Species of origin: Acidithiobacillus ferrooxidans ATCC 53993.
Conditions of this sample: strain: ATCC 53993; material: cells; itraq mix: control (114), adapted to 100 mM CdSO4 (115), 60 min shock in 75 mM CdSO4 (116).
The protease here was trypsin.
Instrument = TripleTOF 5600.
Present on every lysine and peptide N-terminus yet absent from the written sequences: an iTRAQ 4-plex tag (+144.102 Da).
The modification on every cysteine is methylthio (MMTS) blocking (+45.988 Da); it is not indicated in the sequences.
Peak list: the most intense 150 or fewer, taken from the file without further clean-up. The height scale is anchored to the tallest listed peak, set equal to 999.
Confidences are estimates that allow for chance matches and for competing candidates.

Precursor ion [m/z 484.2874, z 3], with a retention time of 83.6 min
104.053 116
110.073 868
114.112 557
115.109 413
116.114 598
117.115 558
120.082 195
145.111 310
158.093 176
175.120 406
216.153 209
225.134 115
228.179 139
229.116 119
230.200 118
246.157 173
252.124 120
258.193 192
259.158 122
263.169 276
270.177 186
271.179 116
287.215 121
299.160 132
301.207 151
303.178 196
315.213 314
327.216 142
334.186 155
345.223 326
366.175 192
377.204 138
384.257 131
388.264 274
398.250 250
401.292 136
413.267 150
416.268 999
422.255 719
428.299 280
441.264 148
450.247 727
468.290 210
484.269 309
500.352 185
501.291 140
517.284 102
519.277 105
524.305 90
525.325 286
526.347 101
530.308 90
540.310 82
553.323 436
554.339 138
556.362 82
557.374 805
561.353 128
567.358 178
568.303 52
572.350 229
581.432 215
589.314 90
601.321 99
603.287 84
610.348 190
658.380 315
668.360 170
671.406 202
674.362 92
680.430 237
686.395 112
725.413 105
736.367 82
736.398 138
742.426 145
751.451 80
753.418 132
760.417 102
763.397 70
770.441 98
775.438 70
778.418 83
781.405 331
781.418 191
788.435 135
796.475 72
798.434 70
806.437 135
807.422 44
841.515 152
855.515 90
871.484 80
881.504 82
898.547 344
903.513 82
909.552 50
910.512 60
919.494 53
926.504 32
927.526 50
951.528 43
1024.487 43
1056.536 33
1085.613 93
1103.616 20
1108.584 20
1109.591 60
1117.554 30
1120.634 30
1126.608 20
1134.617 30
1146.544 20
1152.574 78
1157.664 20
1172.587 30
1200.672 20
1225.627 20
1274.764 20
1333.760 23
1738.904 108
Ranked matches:
1. LSAHGGNIGVLLR 0.99
Error: -9.2 ppm
Backbone bonds with an ion: 11 of 12
Organism: Acidithiobacillus ferrooxidans
Measured neutral mass: 1449.840 Da
Order not shown by the fragments: none
Annotated peaks: 110.073: Imm-H, 114.112: reporter ion, 115.109: reporter ion, 116.114: reporter ion, 117.115: reporter ion, 145.111: whole tag, 158.093: y1-NH3, 175.120: y1, 230.200: a1, 258.193: b1, 327.216: b2-H2O, 334.186: b6 2+, 345.223: b2, 384.257: y3-NH3, 388.264: a3, 398.250: b3-H2O, 401.292: y3, 416.268: b3, 441.264: y9-NH3 2+, 500.352: y4, 517.284: b10-NH3 2+, 525.325: a4, 553.323: b4, 557.374: y5, 610.348: b5, 753.418: a7, 763.397: b7-H2O, 781.405: b7, 841.515: y8, 881.504: y9-NH3, 898.547: y9, 951.528: b9